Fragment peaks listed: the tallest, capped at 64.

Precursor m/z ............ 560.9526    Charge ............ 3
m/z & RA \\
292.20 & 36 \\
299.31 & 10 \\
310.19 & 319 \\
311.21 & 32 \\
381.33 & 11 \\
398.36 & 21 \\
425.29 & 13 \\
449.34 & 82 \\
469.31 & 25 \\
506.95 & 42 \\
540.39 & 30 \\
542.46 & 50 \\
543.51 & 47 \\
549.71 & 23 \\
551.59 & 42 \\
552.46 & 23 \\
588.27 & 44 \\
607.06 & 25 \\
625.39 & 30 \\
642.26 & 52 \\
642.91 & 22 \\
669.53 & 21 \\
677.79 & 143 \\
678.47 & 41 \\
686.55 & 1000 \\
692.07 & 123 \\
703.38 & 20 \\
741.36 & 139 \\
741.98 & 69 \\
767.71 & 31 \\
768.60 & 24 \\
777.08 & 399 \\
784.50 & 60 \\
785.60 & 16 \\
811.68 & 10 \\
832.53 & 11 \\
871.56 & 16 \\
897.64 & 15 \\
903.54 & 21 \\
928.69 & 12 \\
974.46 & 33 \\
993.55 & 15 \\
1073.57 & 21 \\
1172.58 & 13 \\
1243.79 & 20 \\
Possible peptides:
  KAVVAAEDSGKAEDYK (prob. 99%)
Modifications: none | Chemical formula: C72H117N19O27 | Backbone bonds with an ion: 11 of 15 | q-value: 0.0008 | Protein match: Uncharacterized protein SAV0968 (SAV0968, Q99VC2)
Peak assignments:
y2 +YK	310.19
y5 +AED	625.39
y8^2 +SGK	449.34
y9^2 +D	506.95
y11^2 +AE	607.06
y12^2 +A	642.26
y13^2 +V	692.07
y14^2 +V	741.36
y15^2 +A	777.08
b4	398.36
b5 +A	469.31
b6 +A	540.39
b7 +E	669.53
b8 +D	784.50
b9 +S	871.56
b14^2	686.55
y2-18	292.20
b14-18^2 or b14-17^2	677.79
b8 iso1	785.60

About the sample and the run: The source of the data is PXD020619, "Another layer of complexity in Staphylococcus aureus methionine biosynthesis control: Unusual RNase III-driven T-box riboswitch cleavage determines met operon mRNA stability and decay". Sample origin: Staphylococcus aureus subsp. aureus str. Newman. Experimental condition: strain: Newman; material: cells; medium: chemically defined medium without methionine; treatment: methionine addition after methionine deprivation; dose: 10 mM methionine. Proteins were cut into peptides with trypsin. The fragment scans are low resolution (about ±0.5 m/z).